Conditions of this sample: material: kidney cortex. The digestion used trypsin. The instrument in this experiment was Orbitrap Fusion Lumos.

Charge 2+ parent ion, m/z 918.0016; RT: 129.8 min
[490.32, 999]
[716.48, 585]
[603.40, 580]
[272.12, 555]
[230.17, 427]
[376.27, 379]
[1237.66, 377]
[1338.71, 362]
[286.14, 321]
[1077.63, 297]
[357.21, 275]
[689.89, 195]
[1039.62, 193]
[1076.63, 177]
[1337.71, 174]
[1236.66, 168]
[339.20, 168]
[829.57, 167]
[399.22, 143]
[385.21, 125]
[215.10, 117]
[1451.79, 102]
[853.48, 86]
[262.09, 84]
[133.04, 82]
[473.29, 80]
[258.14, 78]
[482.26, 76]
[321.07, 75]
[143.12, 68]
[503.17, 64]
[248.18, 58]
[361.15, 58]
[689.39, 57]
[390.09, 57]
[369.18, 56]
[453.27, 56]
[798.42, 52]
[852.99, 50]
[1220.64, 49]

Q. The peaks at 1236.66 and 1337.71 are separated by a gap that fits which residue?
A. The observed gap, 101.05, agrees with the residue mass of threonine (T), 101.05.

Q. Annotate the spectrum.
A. {"y1": 376.27, "y2": 490.32, "y3": 603.40, "y4": 716.48, "y5": 829.57, "y7": 1076.63, "y8": 1236.66, "y9": 1337.71, "b2": 215.10, "b3": 272.12, "b4": 385.21, "y2-17": 473.29, "a4": 357.21, "int TC(+57.02)": 262.09, "int DGL": 286.14, "int C(+57.02)C(+57.02)": 321.07, "int C(+57.02)SI": 361.15, "int DGLL": 399.22, "imm. C(cam)": 133.04, "whole tag": 230.17}

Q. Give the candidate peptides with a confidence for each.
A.
* VDGLLTC(+57.02)C(+57.02)SILINK(+229.16), probability 99%

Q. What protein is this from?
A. Dimethylargininase (DDAH1, A0ABI7YPM5), residues 268 to 281.